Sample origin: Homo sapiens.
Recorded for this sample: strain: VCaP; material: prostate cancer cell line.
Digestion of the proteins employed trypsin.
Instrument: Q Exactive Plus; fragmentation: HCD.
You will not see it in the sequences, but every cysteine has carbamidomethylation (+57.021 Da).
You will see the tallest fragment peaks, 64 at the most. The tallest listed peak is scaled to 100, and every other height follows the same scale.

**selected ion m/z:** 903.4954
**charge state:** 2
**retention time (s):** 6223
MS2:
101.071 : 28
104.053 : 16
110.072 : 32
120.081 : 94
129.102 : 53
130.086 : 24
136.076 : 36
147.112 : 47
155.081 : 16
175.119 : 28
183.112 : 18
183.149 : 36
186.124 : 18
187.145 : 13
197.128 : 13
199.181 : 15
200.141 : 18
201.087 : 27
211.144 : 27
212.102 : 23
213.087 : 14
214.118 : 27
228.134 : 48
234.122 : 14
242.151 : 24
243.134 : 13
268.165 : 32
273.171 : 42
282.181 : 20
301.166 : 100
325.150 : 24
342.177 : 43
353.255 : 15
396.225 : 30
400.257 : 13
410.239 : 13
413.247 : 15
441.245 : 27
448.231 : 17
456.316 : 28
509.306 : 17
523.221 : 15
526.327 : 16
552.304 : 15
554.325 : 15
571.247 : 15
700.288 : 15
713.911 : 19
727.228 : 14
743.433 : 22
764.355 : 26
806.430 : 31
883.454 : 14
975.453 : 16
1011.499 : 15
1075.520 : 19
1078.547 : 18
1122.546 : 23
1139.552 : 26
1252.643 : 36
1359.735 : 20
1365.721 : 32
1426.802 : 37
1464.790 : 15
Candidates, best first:
  GGVQVLLQQW[Dioxidation]IEYIK | strong
Modifications: dioxidation on W10
Calculated mass: 1804.9723 Da
Precursor error: +2.2 ppm
Share of listed intensity explained: 33%
Backbone bonds with an ion: 9 of 14
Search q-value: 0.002
From protein: Cullin-4B (CUL4B, Q13620)
Protein positions: 485-499
Fragment assignments: y1 (147.112) | y4 (552.304) | y6 (883.454) | y7 (1011.499) | y8 (1139.552) | y9 (1252.643) | y10 (1365.721) | y11 (1464.790) | b3 (214.118) | b4 (342.177) | b5 (441.245) | b6 (554.325) | y1-H2O (129.102) | y1-NH3 (130.086) | y8-NH3 (1122.546) | b4-NH3 (325.150) | a3 (186.124) | a5 (413.247) | immonium Q (101.071) | immonium Y (136.076)